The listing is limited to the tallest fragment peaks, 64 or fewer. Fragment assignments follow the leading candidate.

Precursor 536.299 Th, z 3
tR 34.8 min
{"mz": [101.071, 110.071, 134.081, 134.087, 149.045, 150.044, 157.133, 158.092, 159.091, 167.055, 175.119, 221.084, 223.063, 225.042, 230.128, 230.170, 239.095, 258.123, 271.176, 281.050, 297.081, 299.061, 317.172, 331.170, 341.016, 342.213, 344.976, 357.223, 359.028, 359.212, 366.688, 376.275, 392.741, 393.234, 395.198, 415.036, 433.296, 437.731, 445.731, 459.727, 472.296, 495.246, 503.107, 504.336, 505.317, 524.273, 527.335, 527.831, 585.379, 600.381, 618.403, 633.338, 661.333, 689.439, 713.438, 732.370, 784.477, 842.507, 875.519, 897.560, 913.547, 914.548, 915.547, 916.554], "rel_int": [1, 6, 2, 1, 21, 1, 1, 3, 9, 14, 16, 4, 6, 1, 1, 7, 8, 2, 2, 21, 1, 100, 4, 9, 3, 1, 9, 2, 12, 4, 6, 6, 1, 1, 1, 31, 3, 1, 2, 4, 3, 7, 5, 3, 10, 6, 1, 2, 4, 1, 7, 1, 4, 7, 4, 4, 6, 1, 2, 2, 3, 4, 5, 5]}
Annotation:
- y1, 376.28
- y2, 505.32
- y3, 618.40
- y4, 689.44
- y5, 875.52
- b1, 393.23
- b2, 524.27
- b3, 661.33
- b3^2, 331.17
- b4, 732.37
- b4^2, 366.69
- b5^2, 459.73
- b6^2, 495.25
- a3, 633.34
- immonium H, 110.07
- immonium W, 159.09
- tag ion, 230.17
What it could be:
1. (+229.16)-YMHAWAIEK(+229.16) [confident, 99%]
Chemical formula: C70[13C]8H117N15[15N]2O17S | Monoisotopic mass: 1605.8743 Da | Observed mass: 1605.875 Da | Order not shown by the fragments: none
Probably mixed in: (+229.16)-ELIQALR/2 at m/z 536.34, with y1 175.12, b2 472.30, b3 585.38, y5 600.38, b4 713.44, b5 784.48, b6 897.56

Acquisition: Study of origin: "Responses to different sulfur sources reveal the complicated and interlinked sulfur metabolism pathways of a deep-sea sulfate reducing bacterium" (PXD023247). The sample is from Oceanidesulfovibrio marinus. Conditions of this sample: run type: fraction series; strain: CS1; material: cells. The digest was prepared with trypsin. Spectra from Q Exactive Plus, fragmentation method HCD.